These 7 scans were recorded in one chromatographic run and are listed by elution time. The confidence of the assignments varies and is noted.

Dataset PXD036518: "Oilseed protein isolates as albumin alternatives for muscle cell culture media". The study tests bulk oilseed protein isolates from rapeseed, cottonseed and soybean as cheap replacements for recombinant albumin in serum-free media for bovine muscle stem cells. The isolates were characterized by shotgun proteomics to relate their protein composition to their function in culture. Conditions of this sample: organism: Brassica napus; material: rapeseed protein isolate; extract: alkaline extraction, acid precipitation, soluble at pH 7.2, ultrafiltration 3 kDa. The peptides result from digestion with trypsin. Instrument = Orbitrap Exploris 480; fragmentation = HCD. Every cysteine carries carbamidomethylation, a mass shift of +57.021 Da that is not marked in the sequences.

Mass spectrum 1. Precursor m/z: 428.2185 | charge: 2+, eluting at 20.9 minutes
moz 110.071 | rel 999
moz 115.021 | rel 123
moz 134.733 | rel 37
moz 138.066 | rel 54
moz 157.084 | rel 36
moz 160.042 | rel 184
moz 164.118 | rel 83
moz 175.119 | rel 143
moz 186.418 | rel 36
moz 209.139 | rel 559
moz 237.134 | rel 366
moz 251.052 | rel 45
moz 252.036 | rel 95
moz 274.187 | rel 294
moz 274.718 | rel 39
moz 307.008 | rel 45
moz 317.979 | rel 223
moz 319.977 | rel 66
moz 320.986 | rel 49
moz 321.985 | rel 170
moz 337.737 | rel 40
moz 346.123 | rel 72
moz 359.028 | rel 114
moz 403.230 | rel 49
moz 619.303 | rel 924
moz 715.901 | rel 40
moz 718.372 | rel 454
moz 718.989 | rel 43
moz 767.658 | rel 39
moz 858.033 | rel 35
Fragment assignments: 175.119: y1 +R, 274.187: y2 +V, 403.230: y3 +E, 619.303: y5 +SE, 718.372: y6 +V, 237.134: b2 +HV, 209.139: a2, 346.123: internal SEE, 110.071: imm(H)
Ranking: {"HVSEEVR": "confident, 98%"}

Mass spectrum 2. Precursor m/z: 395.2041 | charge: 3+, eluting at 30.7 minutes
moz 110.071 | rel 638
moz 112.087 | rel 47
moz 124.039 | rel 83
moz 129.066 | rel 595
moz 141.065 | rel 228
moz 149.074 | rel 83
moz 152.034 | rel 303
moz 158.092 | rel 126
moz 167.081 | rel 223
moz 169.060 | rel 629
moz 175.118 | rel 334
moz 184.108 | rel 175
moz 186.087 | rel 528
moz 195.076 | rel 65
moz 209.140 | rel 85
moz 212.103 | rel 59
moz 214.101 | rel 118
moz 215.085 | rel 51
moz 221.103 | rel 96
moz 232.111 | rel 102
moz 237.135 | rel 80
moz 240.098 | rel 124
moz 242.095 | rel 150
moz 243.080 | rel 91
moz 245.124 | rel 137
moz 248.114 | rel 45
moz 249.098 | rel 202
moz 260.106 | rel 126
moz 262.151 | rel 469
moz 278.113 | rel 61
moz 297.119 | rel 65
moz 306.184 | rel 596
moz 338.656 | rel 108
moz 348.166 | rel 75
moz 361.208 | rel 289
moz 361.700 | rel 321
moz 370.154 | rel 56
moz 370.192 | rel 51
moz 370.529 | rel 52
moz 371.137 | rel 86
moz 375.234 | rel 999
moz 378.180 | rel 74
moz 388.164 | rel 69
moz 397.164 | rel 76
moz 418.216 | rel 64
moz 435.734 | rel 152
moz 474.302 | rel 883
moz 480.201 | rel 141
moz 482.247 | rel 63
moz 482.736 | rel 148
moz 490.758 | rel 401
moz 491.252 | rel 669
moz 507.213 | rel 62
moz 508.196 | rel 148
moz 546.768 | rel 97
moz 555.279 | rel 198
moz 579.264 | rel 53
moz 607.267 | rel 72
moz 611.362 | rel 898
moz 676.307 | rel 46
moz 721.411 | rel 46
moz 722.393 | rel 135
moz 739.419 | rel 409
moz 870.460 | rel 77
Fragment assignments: 175.118: y1 +R, 262.151: y2 +S, 375.234: y3 +I, 474.302: y4 +V, 611.362: y5 +H, 306.184: y5(2+), 739.419: y6 +Q, 870.460: y7 +M, 435.734: y7(2+), 186.087: b2 +GQ, 245.124: y2-17, 721.411: y6-18, 722.393: y6-17, 361.208: y6-18(2+), 361.700: y6-17(2+), 490.758: y8-18(2+), 491.252: y8-17(2+), 555.279: y9-17(2+), 169.060: b2-17, 297.119: b3-17, 158.092: a2, 209.140: internal HV-28, 232.111: internal QM-28, 237.135: internal HV, 260.106: internal QM, 388.164: internal QQM, 397.164: internal MQH, 110.071: imm(H), 112.087: imm(R-17)
Ranking: {"GQQMQHVISR": "confident, 99%"}

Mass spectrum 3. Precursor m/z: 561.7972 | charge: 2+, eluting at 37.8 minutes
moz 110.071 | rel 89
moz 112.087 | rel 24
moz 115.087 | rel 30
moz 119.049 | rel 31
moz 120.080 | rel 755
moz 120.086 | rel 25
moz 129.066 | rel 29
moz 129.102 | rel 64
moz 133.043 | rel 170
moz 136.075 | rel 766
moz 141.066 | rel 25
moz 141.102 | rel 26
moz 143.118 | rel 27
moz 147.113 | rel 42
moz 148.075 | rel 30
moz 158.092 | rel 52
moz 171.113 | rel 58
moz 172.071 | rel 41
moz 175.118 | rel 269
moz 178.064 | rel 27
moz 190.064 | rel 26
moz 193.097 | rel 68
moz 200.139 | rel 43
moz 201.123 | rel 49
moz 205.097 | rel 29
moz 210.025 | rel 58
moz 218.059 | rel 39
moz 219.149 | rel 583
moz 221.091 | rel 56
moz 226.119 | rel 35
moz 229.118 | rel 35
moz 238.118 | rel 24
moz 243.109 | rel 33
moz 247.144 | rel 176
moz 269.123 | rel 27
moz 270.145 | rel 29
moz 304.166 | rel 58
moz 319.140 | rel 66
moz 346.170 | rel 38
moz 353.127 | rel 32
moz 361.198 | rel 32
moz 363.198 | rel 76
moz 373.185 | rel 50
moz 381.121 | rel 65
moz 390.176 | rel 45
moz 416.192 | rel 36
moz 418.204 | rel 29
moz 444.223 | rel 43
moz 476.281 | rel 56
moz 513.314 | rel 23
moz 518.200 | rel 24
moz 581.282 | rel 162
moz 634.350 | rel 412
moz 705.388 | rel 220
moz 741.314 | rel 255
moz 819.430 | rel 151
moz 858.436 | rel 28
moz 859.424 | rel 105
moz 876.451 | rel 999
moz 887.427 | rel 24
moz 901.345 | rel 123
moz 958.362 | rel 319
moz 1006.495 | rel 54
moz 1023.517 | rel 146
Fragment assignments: 175.118: y1 +R, 363.198: y3 +ST, 476.281: y4 +L, 634.350: y6 +AS, 705.388: y7 +A, 819.430: y8 +N, 876.451: y9 +G, 1023.517: y10 +F, 247.144: b2 +VF, 304.166: b3 +G, 418.204: b4 +N, 158.092: y1-17, 346.170: y3-17, 858.436: y9-18, 859.424: y9-17, 1006.495: y10-17, 219.149: a2, 172.071: internal GN, 201.123: internal SL, 205.097: internal FG, 243.109: internal GNA, 319.140: internal FGN, 390.176: internal FGNA, 112.087: imm(R-17), 120.080: imm(F)
Ranking: {"VFGNAASLSTR": "likely, 75%", "other": "unlikely, 25%"}

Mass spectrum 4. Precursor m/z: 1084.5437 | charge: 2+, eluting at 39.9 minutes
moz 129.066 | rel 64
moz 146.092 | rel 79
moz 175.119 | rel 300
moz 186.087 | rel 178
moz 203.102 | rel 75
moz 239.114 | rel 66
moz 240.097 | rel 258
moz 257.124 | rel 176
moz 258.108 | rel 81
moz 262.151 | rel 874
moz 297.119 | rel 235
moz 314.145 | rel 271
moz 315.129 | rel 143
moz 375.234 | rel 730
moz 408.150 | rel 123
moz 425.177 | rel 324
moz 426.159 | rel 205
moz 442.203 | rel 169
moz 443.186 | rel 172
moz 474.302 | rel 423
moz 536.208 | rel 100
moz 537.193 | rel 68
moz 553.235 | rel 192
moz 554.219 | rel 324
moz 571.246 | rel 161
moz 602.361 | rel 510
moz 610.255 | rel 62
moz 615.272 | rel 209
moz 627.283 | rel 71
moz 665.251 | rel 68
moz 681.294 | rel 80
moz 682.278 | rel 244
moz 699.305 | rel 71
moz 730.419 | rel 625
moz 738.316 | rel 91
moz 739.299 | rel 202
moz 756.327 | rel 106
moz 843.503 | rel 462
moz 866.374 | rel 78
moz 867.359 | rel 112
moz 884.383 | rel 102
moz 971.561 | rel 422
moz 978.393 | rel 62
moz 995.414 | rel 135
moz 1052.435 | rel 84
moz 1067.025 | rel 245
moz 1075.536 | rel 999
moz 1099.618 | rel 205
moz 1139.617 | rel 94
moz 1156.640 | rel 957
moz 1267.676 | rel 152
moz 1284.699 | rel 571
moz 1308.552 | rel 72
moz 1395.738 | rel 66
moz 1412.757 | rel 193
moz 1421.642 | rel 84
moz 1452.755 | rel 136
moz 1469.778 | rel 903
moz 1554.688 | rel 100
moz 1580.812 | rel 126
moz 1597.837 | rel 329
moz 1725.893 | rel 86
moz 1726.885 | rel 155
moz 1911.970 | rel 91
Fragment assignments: 175.119: y1 +R, 262.151: y2 +S, 375.234: y3 +I, 474.302: y4 +V, 602.361: y5 +Q, 730.419: y6 +Q, 843.503: y7 +L, 971.561: y8 +Q, 1099.618: y9 +Q, 1156.640: y10 +G, 1284.699: y11 +Q, 1412.757: y12 +Q, 1469.778: y13 +G, 1597.837: y14 +Q, 1725.893: y15 +Q, 1911.970: y17 +GQ(+0.98), 257.124: b2 +QQ, 314.145: b3 +G, 443.186: b4 +Q(+0.98), 571.246: b5 +Q, 699.305: b6 +Q, 756.327: b7 +G, 884.383: b8 +Q, 1139.617: y10-17, 1267.676: y11-17, 1395.738: y12-17, 1452.755: y13-17, 1580.812: y14-17, 239.114: b2-18, 240.097: b2-17, 297.119: b3-17, 425.177: b4-18, 426.159: b4-17, 553.235: b5-18, 554.219: b5-17, 681.294: b6-18, 682.278: b6-17, 738.316: b7-18, 739.299: b7-17, 866.374: b8-18, 867.359: b8-17, 995.414: b9-17, 1052.435: b10-17, 1308.552: b12-17, 1421.642: b13-17, 1075.536: p-18(2+), 186.087: internal QG, 258.108: internal Q(+0.98)Q, 315.129: internal QGQ(+0.98), 442.203: internal QQGQ, 1726.885: y15 isotope
Ranking: {"QQGQ(+0.98)QQGQQGQQLQQVISR": "probable, 90%", "QQGQQ(+0.98)QGQQGQQLQQVISR": "unlikely, 5%"}
These differ only in where the modification sits.

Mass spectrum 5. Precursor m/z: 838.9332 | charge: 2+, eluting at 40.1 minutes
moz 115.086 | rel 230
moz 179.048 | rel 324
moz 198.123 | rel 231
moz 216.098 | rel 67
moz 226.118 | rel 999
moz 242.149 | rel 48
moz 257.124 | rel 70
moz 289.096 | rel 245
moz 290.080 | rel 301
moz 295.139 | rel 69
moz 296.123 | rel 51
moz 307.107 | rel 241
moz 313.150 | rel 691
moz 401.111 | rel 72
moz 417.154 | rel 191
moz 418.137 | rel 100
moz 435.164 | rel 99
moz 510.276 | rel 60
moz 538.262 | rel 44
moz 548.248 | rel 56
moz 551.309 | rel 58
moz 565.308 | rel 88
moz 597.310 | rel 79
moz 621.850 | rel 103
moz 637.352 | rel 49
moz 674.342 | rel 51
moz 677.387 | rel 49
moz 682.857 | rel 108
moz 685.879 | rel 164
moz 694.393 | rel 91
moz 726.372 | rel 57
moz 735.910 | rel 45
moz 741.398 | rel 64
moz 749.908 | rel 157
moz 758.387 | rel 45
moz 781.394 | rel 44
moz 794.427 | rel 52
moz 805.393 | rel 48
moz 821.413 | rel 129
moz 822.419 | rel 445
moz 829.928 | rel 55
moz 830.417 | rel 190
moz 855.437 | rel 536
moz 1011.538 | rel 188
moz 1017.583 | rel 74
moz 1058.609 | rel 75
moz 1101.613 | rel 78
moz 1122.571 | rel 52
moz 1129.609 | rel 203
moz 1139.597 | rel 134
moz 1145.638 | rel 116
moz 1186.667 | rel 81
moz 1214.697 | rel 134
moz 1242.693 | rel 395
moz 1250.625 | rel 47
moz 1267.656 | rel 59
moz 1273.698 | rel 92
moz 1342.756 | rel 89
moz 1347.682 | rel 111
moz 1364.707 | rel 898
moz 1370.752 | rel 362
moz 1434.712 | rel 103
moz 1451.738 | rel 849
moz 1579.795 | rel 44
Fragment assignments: 179.048: y1 +C, 307.107: y2 +Q, 435.164: y3 +Q, 548.248: y4 +L, 758.387: y6 +PL, 855.437: y7 +P, 1011.538: y8 +R, 1139.597: y9 +Q, 1267.656: y10 +Q, 1364.707: y11 +P, 682.857: y11(2+), 1451.738: y12 +S, 726.372: y12(2+), 1579.795: y13 +Q, 226.118: b2 +PQ, 313.150: b3 +S, 538.262: b5 +PQ, 822.419: b7 +QR, 1129.609: b10 +PPL, 565.308: b10(2+), 1242.693: b11 +L, 621.850: b11(2+), 1370.752: b12 +Q, 685.879: b12(2+), 749.908: b13(2+) +Q, 289.096: y2-18, 290.080: y2-17, 417.154: y3-18, 418.137: y3-17, 1122.571: y9-17, 1250.625: y10-17, 1347.682: y11-17, 674.342: y11-17(2+), 1434.712: y12-17, 781.394: y13-18(2+), 295.139: b3-18, 296.123: b3-17, 805.393: b7-17, 741.398: b13-17(2+), 198.123: a2, 794.427: a7, 1101.613: a10, 1214.697: a11, 1342.756: a12, 829.928: p-18(2+), 830.417: p-17(2+), 216.098: internal QS, 242.149: internal LQ, 257.124: internal QQ, 510.276: internal PQQR
Ranking: {"PQSPQQRPPLLQQC": "confident, 99%"}

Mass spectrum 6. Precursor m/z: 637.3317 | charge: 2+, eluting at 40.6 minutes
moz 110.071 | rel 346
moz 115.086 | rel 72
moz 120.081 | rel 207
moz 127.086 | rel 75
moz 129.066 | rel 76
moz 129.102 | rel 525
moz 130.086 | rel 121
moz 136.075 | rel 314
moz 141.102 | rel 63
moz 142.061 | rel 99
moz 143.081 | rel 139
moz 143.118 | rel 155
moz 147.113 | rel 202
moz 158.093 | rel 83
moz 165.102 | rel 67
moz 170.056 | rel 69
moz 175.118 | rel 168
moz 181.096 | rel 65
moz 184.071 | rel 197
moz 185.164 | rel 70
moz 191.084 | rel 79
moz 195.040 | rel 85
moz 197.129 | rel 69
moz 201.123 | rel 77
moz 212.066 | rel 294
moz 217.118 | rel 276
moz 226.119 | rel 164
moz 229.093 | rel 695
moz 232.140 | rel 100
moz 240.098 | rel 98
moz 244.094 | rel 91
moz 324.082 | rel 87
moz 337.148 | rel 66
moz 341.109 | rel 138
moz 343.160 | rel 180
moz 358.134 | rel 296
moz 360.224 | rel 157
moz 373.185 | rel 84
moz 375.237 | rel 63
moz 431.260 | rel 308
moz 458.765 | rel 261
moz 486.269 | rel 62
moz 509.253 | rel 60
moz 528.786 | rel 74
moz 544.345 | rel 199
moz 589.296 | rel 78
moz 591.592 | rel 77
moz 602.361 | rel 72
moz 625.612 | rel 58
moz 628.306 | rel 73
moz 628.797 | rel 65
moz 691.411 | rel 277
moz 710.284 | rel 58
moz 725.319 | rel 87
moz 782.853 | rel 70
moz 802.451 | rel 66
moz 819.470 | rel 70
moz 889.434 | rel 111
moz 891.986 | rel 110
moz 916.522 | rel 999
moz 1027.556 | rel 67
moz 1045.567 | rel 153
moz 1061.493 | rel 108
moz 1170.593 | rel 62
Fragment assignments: 147.113: y1 +K, 360.224: y3 +GK(+27.99), 431.260: y4 +A, 544.345: y5 +L, 691.411: y6 +F, 819.470: y7 +Q, 916.522: y8 +P, 458.765: y8(2+), 1045.567: y9 +E, 229.093: b2 +NN, 358.134: b3 +E, 129.102: y1-18, 130.086: y1-17, 802.451: y7-17, 1027.556: y9-18, 212.066: b2-17, 341.109: b3-17, 129.066: internal AG, 226.119: internal PQ, 244.094: internal NE, 373.185: internal PQF, 486.269: internal PQFL, 120.081: imm(F)
Ranking: {"NNEPQFLAGK(+27.99)K": "probable, 90%"}

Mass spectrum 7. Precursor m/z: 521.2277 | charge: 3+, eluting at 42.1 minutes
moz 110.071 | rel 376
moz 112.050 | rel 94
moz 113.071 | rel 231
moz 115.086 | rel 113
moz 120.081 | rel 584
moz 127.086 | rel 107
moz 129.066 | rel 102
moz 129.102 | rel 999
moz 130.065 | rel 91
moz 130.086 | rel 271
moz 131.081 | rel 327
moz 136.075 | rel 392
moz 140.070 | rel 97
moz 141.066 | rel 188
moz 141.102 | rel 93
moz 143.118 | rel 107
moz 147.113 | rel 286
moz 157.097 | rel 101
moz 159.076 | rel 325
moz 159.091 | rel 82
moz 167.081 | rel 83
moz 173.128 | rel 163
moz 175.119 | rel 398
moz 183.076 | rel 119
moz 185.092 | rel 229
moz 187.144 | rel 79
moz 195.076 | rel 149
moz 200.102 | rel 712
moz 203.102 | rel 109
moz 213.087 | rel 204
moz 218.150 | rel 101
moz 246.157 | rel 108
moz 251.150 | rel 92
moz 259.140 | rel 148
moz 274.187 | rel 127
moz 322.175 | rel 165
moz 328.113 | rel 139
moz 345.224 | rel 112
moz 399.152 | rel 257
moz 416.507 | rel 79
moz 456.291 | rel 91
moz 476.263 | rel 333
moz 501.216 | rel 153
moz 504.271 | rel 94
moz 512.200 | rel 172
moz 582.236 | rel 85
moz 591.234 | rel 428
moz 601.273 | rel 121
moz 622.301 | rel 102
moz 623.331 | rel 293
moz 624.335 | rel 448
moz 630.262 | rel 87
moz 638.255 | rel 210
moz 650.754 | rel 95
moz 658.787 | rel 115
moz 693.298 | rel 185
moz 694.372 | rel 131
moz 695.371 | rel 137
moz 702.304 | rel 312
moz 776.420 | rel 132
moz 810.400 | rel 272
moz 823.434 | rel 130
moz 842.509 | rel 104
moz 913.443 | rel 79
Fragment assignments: 147.113: y1 +K, 218.150: y2 +A, 501.216: y8(2+), 601.273: y10(2+) +TV, 658.787: y11(2+) +D, 702.304: y12(2+) +S, 159.076: b2 +GT, 129.102: y1-18, 130.086: y1-17, 693.298: y12-18(2+), 141.066: b2-18, 131.081: a2, 136.075: imm(Y)
Ranking: {"GTSDTVPEQLDYAK with a calcium ion in place of two protons (+37.947 Da) (unlocalised)": "possible, 40%", "other": "possible, 60%"}